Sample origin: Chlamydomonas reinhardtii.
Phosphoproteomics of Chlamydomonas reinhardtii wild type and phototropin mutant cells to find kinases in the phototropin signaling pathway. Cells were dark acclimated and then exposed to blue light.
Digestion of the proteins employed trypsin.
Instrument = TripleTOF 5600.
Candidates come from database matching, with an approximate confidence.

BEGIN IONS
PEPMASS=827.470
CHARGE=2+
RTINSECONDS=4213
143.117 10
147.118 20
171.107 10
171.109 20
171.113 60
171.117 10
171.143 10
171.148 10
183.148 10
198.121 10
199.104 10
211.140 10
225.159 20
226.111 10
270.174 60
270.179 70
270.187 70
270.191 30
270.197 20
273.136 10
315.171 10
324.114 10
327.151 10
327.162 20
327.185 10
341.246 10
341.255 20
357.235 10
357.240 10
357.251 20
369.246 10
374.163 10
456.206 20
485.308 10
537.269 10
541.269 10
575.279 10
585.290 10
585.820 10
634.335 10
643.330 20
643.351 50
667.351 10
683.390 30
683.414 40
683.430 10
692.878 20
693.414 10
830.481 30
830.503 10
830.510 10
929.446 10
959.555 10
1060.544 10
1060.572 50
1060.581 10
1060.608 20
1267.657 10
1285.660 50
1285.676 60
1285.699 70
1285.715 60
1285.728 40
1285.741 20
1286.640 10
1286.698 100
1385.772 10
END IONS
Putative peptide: VAVVPQTEFPTGAPLK [secure]
Mods: none
Intensity explained: 32%
Bonds covered: 8 of 15
Protein match: Uncharacterized protein (CHLRE_09g415550v5, A8J4Z4)
Protein's organism: Chlamydomonas reinhardtii
Measured neutral mass: 1652.925 Da
Stretches of unproven order: V1-A2, P5-Q6, T7-E8, P10-T11, G12-A13, P14-K16
Identified fragments: 143.117 is a(2) | 171.113 is b(2) | 270.179 is b(3) | 341.255 is a(4) | 357.251 is y(3) | 369.246 is b(4) | 485.308 is y(5) | 585.820 is y(11)-H2O++ | 634.335 is y(12)-H2O++ | 643.351 is y(12)++ | 683.414 is y(7) | 692.878 is y(13)++ | 830.481 is y(8) | 1060.572 is y(10) | 1267.657 is y(12)-H2O | 1285.676 is y(12)